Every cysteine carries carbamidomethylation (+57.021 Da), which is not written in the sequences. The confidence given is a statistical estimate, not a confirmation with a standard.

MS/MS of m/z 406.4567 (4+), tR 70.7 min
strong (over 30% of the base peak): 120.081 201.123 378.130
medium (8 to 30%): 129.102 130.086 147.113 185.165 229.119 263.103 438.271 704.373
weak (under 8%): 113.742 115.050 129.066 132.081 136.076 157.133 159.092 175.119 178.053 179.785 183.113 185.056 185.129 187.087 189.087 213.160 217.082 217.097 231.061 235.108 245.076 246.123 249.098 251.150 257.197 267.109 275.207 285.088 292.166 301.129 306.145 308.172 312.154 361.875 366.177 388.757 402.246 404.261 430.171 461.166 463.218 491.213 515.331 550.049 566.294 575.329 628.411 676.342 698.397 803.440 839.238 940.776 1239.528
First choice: FDDLTDLVEHYKK 0.99
Modifications: none
Share of listed intensity explained: 81%
Cleavages seen: 9 of 12
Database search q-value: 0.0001
Neutral mass: 1621.798 Da
Stretches of unproven order: F1-D2, T5-L7
Annotated peaks: 120.081: imm F, 129.102: y1-18, 130.086: y1-17, 136.076: imm Y, 147.113: y1, 185.165: internal LV-28, 189.087: internal TD-28, 201.123: internal DL-28, 213.160: internal LV, 217.082: internal TD, 229.119: internal DL, 231.061: internal DD, 235.108: a2, 249.098: internal EH-18, 257.197: y2-18, 263.103: b2, 267.109: internal EH, 275.207: y2, 292.166: internal YK, 301.129: internal HY, 366.177: internal VEH, 378.130: b3, 430.171: internal EHY, 438.271: y3, 463.218: a4, 491.213: b4, 575.329: y4, 704.373: y5, 803.440: y6

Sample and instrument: Proteolytic enzyme: trypsin. Note that the instrument was Q Exactive.